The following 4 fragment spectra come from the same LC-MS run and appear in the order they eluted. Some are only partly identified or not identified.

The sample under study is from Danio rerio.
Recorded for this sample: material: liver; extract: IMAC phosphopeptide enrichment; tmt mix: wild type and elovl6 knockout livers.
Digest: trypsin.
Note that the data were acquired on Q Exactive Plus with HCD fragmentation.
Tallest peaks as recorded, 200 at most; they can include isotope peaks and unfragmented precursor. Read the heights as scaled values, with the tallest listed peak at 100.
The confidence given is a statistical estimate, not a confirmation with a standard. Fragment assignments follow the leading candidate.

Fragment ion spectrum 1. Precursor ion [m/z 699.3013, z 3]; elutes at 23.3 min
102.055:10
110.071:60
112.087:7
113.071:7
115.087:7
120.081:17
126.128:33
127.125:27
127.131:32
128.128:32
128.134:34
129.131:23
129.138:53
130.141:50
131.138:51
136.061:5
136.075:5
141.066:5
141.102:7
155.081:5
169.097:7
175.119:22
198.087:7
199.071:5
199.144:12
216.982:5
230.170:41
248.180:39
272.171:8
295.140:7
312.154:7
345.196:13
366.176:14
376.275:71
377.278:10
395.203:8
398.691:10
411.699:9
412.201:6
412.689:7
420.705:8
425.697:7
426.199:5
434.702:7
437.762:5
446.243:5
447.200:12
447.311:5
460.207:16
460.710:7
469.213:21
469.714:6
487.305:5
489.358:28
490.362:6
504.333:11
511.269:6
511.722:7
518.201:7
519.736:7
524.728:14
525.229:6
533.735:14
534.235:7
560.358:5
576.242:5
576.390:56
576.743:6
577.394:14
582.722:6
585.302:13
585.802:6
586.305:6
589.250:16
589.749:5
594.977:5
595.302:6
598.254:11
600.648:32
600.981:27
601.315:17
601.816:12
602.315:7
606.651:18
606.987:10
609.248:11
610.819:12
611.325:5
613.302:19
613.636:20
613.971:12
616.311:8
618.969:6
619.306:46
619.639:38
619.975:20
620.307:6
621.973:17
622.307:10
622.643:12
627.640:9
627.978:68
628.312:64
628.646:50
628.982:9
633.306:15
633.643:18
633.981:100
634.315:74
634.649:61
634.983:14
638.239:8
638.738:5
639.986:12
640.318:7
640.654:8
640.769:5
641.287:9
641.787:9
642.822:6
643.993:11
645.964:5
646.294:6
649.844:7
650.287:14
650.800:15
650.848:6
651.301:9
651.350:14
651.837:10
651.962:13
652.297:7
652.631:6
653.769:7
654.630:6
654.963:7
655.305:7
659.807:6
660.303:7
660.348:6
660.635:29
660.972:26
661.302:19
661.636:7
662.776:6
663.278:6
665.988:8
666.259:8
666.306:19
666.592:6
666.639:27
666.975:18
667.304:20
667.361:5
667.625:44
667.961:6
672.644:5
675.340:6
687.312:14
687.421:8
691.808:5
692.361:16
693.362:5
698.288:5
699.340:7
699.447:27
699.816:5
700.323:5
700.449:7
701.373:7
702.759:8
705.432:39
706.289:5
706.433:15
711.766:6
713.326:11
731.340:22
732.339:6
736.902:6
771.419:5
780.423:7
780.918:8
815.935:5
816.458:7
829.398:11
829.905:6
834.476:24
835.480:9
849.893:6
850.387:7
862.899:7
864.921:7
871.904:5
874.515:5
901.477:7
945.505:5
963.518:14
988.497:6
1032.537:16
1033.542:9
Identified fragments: 376.28 [y1 +K[+229.1629]] | 489.36 [y2 +L] | 576.39 [y3 +S] | 705.43 [y4 +E] | 834.48 [y5 +E] | 963.52 [y6 +E] | 691.81 [y9²⁺ +DHS[+79.9663]] | 345.20 [b1 +[+229.1629]-D] | 687.42 [y4-H2O] | 816.46 [y5-H2O] | 945.51 [y6-H2O] | 1032.54 [y7-H3PO4] | 585.30 [y8-H3PO4²⁺] | 609.25 [b3-H2O] | 616.31 [b4-H3PO4] | 731.34 [b5-H3PO4] | 434.70 [b6-H3PO4²⁺] | 518.20 [b7-H3PO4²⁺] | 582.72 [b8-H3PO4²⁺] | 711.77 [b10-H3PO4²⁺] | 666.64 [parent-H3PO4³⁺] | 102.06 [imm(E)] | 110.07 [imm(H)] | 230.17 [cleaved tag] | 126.13 [reporter ion] | 127.13 [reporter ion] | 127.13 [reporter ion] | 128.13 [reporter ion] | 128.13 [reporter ion] | 129.13 [reporter ion] | 129.14 [reporter ion] | 130.14 [reporter ion] | 131.14 [reporter ion] | 377.28 [y1 iso1] | 490.36 [y2 iso1] | 577.39 [y3 iso1] | 585.80 [y8-H3PO4²⁺ iso1] | 586.31 [y8-H3PO4²⁺ iso2] | 666.98 [parent-H3PO4³⁺ iso1] | 667.30 [parent-H3PO4³⁺ iso2] | 706.43 [y4 iso1] | 732.34 [b5-H3PO4 iso1] | 835.48 [y5 iso1] | 1033.54 [y7-H3PO4 iso1]
Best hit: [+229.1629]-DT[+79.9663]TSDHS[+79.9663]EEESLK[+229.1629]
Confidence: weak
Next best: [+229.1629]-DTTS[+79.9663]DHS[+79.9663]EEESLK[+229.1629] (very weak); [+229.1629]-DTT[+79.9663]SDHS[+79.9663]EEESLK[+229.1629] (very weak)
Taxon: Danio rerio

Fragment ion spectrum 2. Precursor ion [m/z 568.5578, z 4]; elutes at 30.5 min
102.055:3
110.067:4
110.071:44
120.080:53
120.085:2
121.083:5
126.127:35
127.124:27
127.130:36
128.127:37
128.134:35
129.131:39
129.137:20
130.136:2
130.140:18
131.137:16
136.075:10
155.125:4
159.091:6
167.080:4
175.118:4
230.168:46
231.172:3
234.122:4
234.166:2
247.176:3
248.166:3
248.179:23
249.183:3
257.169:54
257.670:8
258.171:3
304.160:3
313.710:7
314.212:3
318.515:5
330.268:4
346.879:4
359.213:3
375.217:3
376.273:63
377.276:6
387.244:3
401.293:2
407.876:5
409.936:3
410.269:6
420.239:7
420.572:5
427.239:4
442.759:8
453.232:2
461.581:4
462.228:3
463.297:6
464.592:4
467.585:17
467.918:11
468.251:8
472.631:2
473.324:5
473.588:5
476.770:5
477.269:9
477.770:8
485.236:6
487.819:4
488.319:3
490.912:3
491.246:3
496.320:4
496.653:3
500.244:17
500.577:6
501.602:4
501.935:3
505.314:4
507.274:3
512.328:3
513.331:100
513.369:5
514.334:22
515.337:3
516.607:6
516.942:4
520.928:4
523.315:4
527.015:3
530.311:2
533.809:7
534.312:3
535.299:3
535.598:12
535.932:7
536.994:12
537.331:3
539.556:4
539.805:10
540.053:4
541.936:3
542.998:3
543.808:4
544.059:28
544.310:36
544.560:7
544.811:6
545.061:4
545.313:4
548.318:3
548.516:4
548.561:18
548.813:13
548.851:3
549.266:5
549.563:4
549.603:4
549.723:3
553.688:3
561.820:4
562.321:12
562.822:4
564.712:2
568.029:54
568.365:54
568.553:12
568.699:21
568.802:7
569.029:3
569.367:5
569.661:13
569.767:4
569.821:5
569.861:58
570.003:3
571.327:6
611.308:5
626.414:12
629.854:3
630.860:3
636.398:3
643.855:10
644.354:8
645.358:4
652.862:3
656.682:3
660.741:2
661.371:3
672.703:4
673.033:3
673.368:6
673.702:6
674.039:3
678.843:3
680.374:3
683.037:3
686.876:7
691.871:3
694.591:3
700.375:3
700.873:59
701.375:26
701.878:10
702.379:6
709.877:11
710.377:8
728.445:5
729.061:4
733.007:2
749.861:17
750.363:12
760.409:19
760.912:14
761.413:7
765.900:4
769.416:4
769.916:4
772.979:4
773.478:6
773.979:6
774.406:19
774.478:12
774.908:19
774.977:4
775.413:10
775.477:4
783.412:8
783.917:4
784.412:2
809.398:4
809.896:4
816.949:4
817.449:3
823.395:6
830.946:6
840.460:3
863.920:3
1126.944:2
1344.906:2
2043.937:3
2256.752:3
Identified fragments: 376.27 [y1 +K[+229.1629]] | 513.33 [y2 +H] | 257.17 [y2²⁺] | 626.41 [y3 +I] | 313.71 [y3²⁺] | 773.48 [y4 +F] | 387.24 [y4²⁺] | 442.76 [b3²⁺ +[+229.1629]-K[+229.1629]C[+57.0215]H] | 611.31 [b6²⁺ +S[+79.9663]LG] | 407.88 [b6³⁺] | 462.23 [b7³⁺ +Y] | 749.86 [b8²⁺ +N] | 500.24 [b8³⁺] | 823.40 [b9²⁺ +F] | 549.27 [b9³⁺] | 477.27 [b4-H3PO4²⁺] | 533.81 [b5-H3PO4²⁺] | 562.32 [b6-H3PO4²⁺] | 643.86 [b7-H3PO4²⁺] | 700.87 [b8-H3PO4²⁺] | 774.41 [b9-H3PO4²⁺] | 830.95 [b10-H3PO4²⁺] | 544.06 [parent-H3PO4⁴⁺] | 568.55 [parent⁴⁺] | 110.07 [imm(H)] | 120.08 [imm(F)] | 136.08 [imm(Y)] | 230.17 [cleaved tag] | 126.13 [reporter ion] | 127.12 [reporter ion] | 127.13 [reporter ion] | 128.13 [reporter ion] | 128.13 [reporter ion] | 129.13 [reporter ion] | 129.14 [reporter ion] | 130.14 [reporter ion] | 130.14 [reporter ion] | 131.14 [reporter ion] | 121.08 [imm(F) iso1] | 231.17 [cleaved tag iso1] | 257.67 [y2²⁺ iso1] | 258.17 [y2²⁺ iso2] | 314.21 [y3²⁺ iso1] | 377.28 [y1 iso1] | 477.77 [b4-H3PO4²⁺ iso1] | 500.58 [b8³⁺ iso1] | 514.33 [y2 iso1] | 515.34 [y2 iso2] | 534.31 [b5-H3PO4²⁺ iso1] | 544.31 [parent-H3PO4⁴⁺ iso1] | 544.56 [parent-H3PO4⁴⁺ iso2] | 544.81 [parent-H3PO4⁴⁺ iso3] | 549.60 [b9³⁺ iso1] | 562.82 [b6-H3PO4²⁺ iso1] | 568.80 [parent⁴⁺ iso1] | 644.35 [b7-H3PO4²⁺ iso1] | 701.38 [b8-H3PO4²⁺ iso1] | 701.88 [b8-H3PO4²⁺ iso2] | 702.38 [b8-H3PO4²⁺ iso3] | 750.36 [b8²⁺ iso1] | 774.91 [b9-H3PO4²⁺ iso1] | 775.41 [b9-H3PO4²⁺ iso2]
Best hit: [+229.1629]-K[+229.1629]C[+57.0215]HS[+79.9663]LGYNFIHK[+229.1629]
Confidence: very strong
Next best: none close
Calculated mass: 2270.2004 Da | Explained intensity: 57% | Bond coverage: 7 of 11 | Taxon: Danio rerio | Stretches of unproven order: K1-H3, S4-G6

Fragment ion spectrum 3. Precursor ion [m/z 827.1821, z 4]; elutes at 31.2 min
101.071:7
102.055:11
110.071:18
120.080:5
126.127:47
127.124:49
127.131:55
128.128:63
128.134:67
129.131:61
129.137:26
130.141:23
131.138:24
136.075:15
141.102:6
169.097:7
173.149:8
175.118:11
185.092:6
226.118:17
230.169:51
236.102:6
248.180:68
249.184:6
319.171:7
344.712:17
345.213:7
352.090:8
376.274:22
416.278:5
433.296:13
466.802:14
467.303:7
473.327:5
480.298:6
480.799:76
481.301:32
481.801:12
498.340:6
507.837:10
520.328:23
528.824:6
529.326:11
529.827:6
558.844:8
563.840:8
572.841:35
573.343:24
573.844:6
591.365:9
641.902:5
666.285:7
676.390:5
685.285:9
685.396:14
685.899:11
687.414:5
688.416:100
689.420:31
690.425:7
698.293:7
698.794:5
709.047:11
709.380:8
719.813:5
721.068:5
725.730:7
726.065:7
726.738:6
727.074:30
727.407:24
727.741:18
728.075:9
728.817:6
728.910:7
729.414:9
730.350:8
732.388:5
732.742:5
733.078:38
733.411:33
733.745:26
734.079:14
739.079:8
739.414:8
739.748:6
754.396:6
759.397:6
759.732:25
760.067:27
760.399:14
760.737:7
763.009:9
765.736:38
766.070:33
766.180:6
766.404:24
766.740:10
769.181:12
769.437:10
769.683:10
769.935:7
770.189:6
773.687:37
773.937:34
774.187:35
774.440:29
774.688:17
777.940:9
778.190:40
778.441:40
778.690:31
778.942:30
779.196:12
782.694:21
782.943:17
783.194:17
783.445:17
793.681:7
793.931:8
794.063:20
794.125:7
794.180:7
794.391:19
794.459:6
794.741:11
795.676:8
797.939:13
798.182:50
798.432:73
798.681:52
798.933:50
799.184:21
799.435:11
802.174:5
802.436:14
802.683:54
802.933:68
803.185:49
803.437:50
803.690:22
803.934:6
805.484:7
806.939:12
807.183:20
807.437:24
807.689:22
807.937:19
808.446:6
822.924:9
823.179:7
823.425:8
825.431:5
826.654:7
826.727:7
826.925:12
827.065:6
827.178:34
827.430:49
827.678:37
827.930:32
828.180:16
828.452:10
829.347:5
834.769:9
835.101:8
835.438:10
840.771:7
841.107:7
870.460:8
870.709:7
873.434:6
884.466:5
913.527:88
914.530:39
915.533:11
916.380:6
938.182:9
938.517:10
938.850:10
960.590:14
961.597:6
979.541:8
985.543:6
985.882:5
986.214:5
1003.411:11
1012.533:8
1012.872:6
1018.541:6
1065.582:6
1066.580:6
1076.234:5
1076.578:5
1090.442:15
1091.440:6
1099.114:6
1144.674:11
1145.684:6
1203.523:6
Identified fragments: 376.27 [y1 +K[+229.1629]] | 433.30 [y2 +G] | 520.33 [y3 +S] | 591.37 [y4 +A] | 688.42 [y5 +P] | 344.71 [y5²⁺] | 913.53 [y7 +PQ] | 798.43 [y11²⁺] | 416.28 [b3²⁺ +[+229.1629]-LK[+229.1629]M] | 960.59 [b4 +E] | 480.80 [b4²⁺] | 529.33 [b5²⁺ +P] | 1144.67 [b6 +S] | 572.84 [b6²⁺] | 685.40 [b8²⁺ +PQ] | 728.91 [b9²⁺ +S] | 709.05 [b13³⁺] | 873.43 [b17³⁺] | 563.84 [b6-H2O²⁺] | 676.39 [b8-H2O²⁺] | 806.94 [b11-H3PO4²⁺] | 802.68 [parent-H3PO4⁴⁺] | 822.92 [parent-NH3⁴⁺] | 827.18 [parent⁴⁺] | 101.07 [imm(Q)] | 102.06 [imm(E)] | 230.17 [cleaved tag] | 126.13 [reporter ion] | 127.12 [reporter ion] | 127.13 [reporter ion] | 128.13 [reporter ion] | 128.13 [reporter ion] | 129.13 [reporter ion] | 129.14 [reporter ion] | 130.14 [reporter ion] | 131.14 [reporter ion] | 345.21 [y5²⁺ iso1] | 481.30 [b4²⁺ iso1] | 481.80 [b4²⁺ iso2] | 529.83 [b5²⁺ iso1] | 573.34 [b6²⁺ iso1] | 573.84 [b6²⁺ iso2] | 685.90 [b8²⁺ iso1] | 689.42 [y5 iso1] | 690.43 [y5 iso2] | 709.38 [b13³⁺ iso1] | 729.41 [b9²⁺ iso1] | 798.93 [y11²⁺ iso1] | 799.44 [y11²⁺ iso2] | 802.93 [parent-H3PO4⁴⁺ iso1] | 803.19 [parent-H3PO4⁴⁺ iso2] | 803.44 [parent-H3PO4⁴⁺ iso3] | 823.18 [parent-NH3⁴⁺ iso1] | 823.43 [parent-NH3⁴⁺ iso2] | 827.43 [parent⁴⁺ iso1] | 827.68 [parent⁴⁺ iso2] | 827.93 [parent⁴⁺ iso3] | 914.53 [y7 iso1] | 915.53 [y7 iso2] | 961.60 [b4 iso1] | 1145.68 [b6 iso1]
Best hit: [+229.1629]-LK[+229.1629]MEPSPQSSS[+79.9663]GK[+229.1629]ST[+79.9663]PQPASGK[+229.1629]
Confidence: very weak
Next best: [+229.1629]-LK[+229.1629]MEPSPQSS[+79.9663]SGK[+229.1629]ST[+79.9663]PQPASGK[+229.1629] (very weak); [+229.1629]-LK[+229.1629]MEPSPQSSS[+79.9663]GK[+229.1629]S[+79.9663]TPQPASGK[+229.1629] (very weak); [+229.1629]-LK[+229.1629]MEPSPQSS[+79.9663]SGK[+229.1629]S[+79.9663]TPQPASGK[+229.1629] (very weak)
Taxon: Danio rerio

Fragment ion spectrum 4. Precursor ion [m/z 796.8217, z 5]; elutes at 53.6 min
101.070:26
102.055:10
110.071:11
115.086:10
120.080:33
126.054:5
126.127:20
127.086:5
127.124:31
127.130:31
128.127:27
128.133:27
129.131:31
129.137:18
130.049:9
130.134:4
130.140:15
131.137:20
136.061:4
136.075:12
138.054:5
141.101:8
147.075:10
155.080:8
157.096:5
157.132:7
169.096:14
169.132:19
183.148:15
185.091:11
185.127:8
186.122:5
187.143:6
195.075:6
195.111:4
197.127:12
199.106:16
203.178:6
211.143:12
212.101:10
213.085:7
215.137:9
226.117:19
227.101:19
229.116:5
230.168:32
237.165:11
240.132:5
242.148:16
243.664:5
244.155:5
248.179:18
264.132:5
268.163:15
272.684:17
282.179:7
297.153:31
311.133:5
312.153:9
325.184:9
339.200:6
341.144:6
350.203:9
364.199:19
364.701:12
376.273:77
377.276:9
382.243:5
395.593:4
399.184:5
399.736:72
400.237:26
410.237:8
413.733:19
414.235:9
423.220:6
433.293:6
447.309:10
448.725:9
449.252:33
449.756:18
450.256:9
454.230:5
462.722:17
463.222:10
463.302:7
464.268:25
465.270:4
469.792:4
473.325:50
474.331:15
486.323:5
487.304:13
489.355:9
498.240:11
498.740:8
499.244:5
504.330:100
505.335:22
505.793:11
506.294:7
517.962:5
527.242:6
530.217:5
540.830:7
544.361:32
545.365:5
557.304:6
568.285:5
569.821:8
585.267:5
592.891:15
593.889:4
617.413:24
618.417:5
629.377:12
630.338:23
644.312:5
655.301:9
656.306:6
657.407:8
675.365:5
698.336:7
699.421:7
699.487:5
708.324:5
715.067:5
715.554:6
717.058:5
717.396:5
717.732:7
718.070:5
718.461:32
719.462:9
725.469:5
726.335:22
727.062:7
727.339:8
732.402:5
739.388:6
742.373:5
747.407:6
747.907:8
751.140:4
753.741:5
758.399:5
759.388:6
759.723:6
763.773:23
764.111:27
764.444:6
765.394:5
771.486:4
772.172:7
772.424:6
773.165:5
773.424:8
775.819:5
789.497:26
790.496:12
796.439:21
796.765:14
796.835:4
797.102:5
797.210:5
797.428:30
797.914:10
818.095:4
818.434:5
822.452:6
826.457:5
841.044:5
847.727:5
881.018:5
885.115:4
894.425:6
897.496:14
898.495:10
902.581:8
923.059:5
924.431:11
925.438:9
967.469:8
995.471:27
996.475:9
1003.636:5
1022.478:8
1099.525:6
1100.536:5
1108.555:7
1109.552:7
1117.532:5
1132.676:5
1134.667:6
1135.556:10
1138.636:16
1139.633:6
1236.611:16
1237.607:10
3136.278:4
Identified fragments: 376.27 [y1 +K[+229.1629]] | 504.33 [y2 +Q] | 617.41 [y3 +I] | 718.46 [y4 +T] | 789.50 [y5 +A] | 902.58 [y6 +L] | 1003.64 [y7 +T] | 1132.68 [y8 +E] | 464.27 [b2 +[+229.1629]-SF] | 924.43 [b6] | 995.47 [b7 +A] | 1108.56 [b8 +L] | 1236.61 [b9 +Q] | 486.32 [y2-H2O] | 487.30 [y2-NH3] | 244.16 [y2-NH3²⁺] | 771.49 [y5-H2O] | 630.34 [b4-H3PO4] | 826.46 [b6-H3PO4] | 897.50 [b7-H3PO4] | 1138.64 [b9-H3PO4] | 240.13 [APA internal] | 268.16 [PVA internal] | 297.15 [QAP internal] | 312.15 [PVD internal] | 325.18 [QPV internal] | 339.20 [LQP internal] | 399.18 [PVDS internal] | 410.24 [ALQP internal] | 527.24 [PVDSQ internal] | 557.30 [PAQIF internal] | 655.30 [PVDSQQ internal] | 101.07 [imm(Q)] | 102.06 [imm(E)] | 120.08 [imm(F)] | 230.17 [cleaved tag] | 126.13 [reporter ion] | 127.12 [reporter ion] | 127.13 [reporter ion] | 128.13 [reporter ion] | 128.13 [reporter ion] | 129.13 [reporter ion] | 129.14 [reporter ion] | 130.13 [reporter ion] | 130.14 [reporter ion] | 131.14 [reporter ion] | 377.28 [y1 iso1] | 465.27 [b2 iso1] | 505.34 [y2 iso1] | 618.42 [y3 iso1] | 656.31 [PVDSQQ internal iso1] | 719.46 [y4 iso1] | 790.50 [y5 iso1] | 898.50 [b7-H3PO4 iso1] | 925.44 [b6 iso1] | 996.48 [b7 iso1] | 1109.55 [b8 iso1] | 1139.63 [b9-H3PO4 iso1] | 1237.61 [b9 iso1]
Best hit: [+229.1629]-SFPS[+79.9663]PVALQPVDSQQAPAQIFTTQETLATIQK[+229.1629]
Confidence: strong
Next best: none close
Calculated mass: 3979.0749 Da | Explained intensity: 42% | Bond coverage: 13 of 31 | Taxon: Danio rerio | Stretches of unproven order: S1-F2, P3-V6, P10-Q24